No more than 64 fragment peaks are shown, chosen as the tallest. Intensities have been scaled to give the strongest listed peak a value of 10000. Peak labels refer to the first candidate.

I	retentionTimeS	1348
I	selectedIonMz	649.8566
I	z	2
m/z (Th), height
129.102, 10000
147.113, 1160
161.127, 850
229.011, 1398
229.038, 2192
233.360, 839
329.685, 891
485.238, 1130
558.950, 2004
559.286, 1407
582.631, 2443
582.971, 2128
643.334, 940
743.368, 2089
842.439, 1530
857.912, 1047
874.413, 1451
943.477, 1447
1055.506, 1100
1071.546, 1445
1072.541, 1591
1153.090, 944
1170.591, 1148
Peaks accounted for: 559.29 = y(5), 743.37 = y(7), 842.44 = y(8), 943.48 = y(9), 1071.55 = y(10), 1072.54 = y(10) 13C
Proposed peptide: KVQTVSPREPAS, probability 99%
Mods: none
Elemental formula: C55H95N17O19
Theoretical neutral mass: 1297.6990 Da
Error: -0.3 ppm
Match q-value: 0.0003
Species: Homo sapiens
Residues whose order the peaks leave open: K1-V2, S6-P7, R8-S12

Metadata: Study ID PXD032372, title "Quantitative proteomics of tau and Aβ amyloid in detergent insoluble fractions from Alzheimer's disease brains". Species sampled: Homo sapiens. The sample: material: frontal cortex; clinical group: Alzheimer's disease. Proteins were proteolysed with Lys-N. MS2 spectra: HCD, acquired on Orbitrap Eclipse.